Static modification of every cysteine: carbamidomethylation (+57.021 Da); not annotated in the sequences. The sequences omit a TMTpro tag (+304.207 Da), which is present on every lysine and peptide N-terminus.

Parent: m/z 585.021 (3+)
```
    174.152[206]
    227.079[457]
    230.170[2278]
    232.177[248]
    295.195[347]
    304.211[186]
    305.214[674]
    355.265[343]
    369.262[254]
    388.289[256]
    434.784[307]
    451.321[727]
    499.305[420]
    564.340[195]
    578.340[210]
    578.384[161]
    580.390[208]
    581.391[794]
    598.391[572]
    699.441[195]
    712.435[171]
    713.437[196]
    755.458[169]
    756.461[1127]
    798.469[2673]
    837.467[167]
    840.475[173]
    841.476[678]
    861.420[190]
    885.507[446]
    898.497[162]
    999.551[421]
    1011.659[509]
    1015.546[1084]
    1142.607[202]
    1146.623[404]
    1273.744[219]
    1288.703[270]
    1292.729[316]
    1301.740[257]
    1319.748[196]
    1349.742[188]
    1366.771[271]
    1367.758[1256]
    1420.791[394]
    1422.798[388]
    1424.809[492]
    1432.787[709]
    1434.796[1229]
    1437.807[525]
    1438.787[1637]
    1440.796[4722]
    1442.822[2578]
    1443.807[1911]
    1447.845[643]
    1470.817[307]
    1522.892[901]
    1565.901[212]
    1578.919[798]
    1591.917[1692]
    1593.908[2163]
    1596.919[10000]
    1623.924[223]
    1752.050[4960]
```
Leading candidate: KMEGTFK
Chance of being right: 90%
Modified residues: only the fixed ones
Molecular formula: C61[13C]21H136N12[15N]6O20S
Cleavages seen: 6 of 6
Observed mass: 1752.041 Da
Marked peaks:
305.214 cleaved tag
369.262 b1++
434.784 b2++
451.321 y1
499.305 b3++
578.340 b5++
598.391 y2
699.441 y3
756.461 y4
885.507 y5

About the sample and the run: The proteins underwent trypsin digestion. Instrument for these spectra: Orbitrap Exploris 480. The software merged each recognised isotope cluster into one peak at charge 1.